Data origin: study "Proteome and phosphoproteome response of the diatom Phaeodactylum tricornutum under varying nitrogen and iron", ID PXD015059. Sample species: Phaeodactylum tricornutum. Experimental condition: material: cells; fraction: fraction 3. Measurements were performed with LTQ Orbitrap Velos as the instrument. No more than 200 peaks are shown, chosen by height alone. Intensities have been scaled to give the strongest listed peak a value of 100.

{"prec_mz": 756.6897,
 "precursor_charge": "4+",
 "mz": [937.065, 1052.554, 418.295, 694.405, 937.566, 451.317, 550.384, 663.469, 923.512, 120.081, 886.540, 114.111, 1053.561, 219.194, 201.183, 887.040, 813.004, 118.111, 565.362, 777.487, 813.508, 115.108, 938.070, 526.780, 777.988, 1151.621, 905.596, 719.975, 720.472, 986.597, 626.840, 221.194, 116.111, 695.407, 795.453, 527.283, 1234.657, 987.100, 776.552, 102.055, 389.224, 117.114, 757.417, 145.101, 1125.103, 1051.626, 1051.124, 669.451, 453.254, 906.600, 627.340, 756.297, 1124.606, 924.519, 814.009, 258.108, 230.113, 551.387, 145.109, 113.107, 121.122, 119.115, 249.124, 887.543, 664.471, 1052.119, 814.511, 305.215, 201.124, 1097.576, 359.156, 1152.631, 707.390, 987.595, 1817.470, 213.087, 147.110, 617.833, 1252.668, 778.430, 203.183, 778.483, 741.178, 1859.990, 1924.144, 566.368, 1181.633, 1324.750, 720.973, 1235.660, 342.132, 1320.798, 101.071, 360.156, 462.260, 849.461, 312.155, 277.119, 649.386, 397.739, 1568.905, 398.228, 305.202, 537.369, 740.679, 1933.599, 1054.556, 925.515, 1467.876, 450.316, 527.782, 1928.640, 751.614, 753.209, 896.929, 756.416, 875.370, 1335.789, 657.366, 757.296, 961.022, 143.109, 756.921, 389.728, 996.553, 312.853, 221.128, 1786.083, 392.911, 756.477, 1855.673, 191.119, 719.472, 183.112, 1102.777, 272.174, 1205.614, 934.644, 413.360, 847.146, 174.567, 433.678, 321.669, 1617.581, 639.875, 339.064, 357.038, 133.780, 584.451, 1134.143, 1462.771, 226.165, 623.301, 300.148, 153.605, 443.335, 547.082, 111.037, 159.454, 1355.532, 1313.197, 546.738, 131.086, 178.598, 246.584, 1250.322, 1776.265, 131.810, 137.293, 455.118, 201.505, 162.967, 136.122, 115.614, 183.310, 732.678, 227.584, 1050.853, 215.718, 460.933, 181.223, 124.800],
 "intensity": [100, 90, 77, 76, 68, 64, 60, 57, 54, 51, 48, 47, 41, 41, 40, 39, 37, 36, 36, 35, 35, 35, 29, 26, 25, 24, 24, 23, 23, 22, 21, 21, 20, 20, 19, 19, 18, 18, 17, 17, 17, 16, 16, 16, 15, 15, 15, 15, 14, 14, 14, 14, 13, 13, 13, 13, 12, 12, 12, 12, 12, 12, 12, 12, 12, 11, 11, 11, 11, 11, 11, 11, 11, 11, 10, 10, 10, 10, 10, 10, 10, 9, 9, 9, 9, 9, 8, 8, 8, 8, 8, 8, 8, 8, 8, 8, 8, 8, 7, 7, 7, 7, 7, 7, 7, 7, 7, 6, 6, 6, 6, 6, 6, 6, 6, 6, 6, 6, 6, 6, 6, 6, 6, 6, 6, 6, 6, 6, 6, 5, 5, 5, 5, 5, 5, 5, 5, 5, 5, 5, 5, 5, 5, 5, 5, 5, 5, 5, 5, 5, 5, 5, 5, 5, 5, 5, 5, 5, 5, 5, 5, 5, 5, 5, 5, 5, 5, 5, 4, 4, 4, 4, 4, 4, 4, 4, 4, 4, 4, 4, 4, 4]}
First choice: [iTRAQ8plex]-IFETQEVTFADTK[iTRAQ8plex]EIIVK[iTRAQ8plex] - 99%
Calculated mass: 3022.7359 Da
Precursor mass error: -2.0 ppm
Explained intensity: 66%
Backbone bonds with an ion: 17 of 17
Peak annotations: 101.071 [imm. Q], 102.055 [imm. E], 113.107 [tag reporter], 114.111 [tag reporter], 115.108 [tag reporter], 116.111 [tag reporter], 117.114 [tag reporter], 118.111 [tag reporter], 119.115 [tag reporter], 121.122 [tag reporter], 183.112 [internal VT-H2O], 201.124 [internal VT], 221.128 [internal TF-CO], 230.113 [internal TQ], 249.124 [internal TF], 258.108 [internal QE], 277.119 [internal FE], 305.215 [whole tag], 359.156 [internal ETQ], 418.295 [b1], 451.317 [y1], 537.369 [a2], 550.384 [y2], 551.387 [y2 isotope], 565.362 [b2], 566.368 [b2 isotope], 649.386 [internal DTK[iTRAQ8plex]], 663.469 [y3], 664.471 [y3 isotope], 669.451 [y6 2+], 694.405 [b3], 695.407 [b3 isotope], 719.975 [y7 2+], 720.472 [y7 2+ isotope], 720.973 [y7 2+ 2nd isotope], 776.552 [y4], 777.487 [y8 2+], 777.988 [y8 2+ isotope], 778.430 [internal DTK[iTRAQ8plex]E], 778.483 [y8 2+ 2nd isotope], 795.453 [b4], 813.004 [y9 2+], 813.508 [y9 2+ isotope], 814.009 [y9 2+ 2nd isotope], 814.511 [y9 2+ 3rd isotope], 886.540 [y10 2+], 887.040 [y10 2+ isotope], 887.543 [y10 2+ 2nd isotope], 905.596 [y5], 906.600 [y5 isotope], 923.512 [b5], 924.519 [b5 isotope], 925.515 [b5 2nd isotope], 937.065 [y11 2+], 937.566 [y11 2+ isotope], 938.070 [y11 2+ 2nd isotope], 986.597 [y12 2+], 987.100 [y12 2+ isotope], 987.595 [y12 2+ 2nd isotope], 1051.124 [y13 2+], 1051.626 [y13 2+ isotope], 1052.119 [y13 2+ 2nd isotope], 1052.554 [b6], 1053.561 [b6 isotope], 1054.556 [b6 2nd isotope], 1124.606 [b14 2+], 1125.103 [b14 2+ isotope], 1151.621 [b7], 1152.631 [b7 isotope], 1234.657 [b8-H2O], 1235.660 [b8-H2O isotope], 1252.668 [b8]